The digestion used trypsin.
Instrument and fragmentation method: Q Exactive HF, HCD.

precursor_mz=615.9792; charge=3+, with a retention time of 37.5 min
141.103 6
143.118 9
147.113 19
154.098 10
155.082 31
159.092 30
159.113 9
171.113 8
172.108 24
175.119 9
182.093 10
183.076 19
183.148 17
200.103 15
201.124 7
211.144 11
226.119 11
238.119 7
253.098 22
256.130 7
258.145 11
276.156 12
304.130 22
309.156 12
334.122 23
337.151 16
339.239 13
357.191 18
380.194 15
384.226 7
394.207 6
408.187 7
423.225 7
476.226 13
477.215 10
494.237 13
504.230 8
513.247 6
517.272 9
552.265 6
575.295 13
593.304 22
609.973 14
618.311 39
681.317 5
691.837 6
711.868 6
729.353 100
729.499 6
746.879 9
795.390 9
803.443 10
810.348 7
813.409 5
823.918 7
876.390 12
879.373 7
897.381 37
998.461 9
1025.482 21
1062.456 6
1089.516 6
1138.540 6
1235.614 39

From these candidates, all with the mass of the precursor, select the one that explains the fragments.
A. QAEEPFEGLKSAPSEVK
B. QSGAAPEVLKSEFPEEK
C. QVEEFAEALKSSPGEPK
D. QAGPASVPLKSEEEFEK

It's D: QAGPASVPLKSEEEFEK. Matched fragment ions of the b and y series: 3 for A, 2 for B, 1 for C and 14 for D.

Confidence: 99%
Annotated peaks: 147.113 = y1; 155.082 = internal GP; 172.108 = a2; 182.093 = b2-H2O; 183.076 = b2-NH3; 183.148 = internal PL-CO; 200.103 = b2; 211.144 = internal PL; 226.119 = internal AGP; 238.119 = internal PAS-H2O; 256.130 = internal PAS; 258.145 = y2-H2O; 276.156 = y2; 337.151 = b4-NH3; 339.239 = internal PLK; 408.187 = b5-NH3; 423.225 = y3; 494.237 = b6-H2O; 504.230 = y8-H2O++; 513.247 = y8++; 552.265 = y4; 593.304 = b7-H2O; 609.973 = prec-H2O+++; 618.311 = y10++; 681.317 = y5; 746.879 = y13++; 803.443 = b9-H2O; 810.348 = y6; 823.918 = y15++; 879.373 = y7-H2O; 897.381 = y7; 1025.482 = y8; 1235.614 = y10
Further peaks fit a co-eluting peptide: AVWM[Oxidation]PDVENR, charge 2, m/z 616.79; its peaks: 171.113 = b2; 175.119 = y1; 357.191 = b3; 517.272 = y4; 729.353 = y6; 876.390 = y7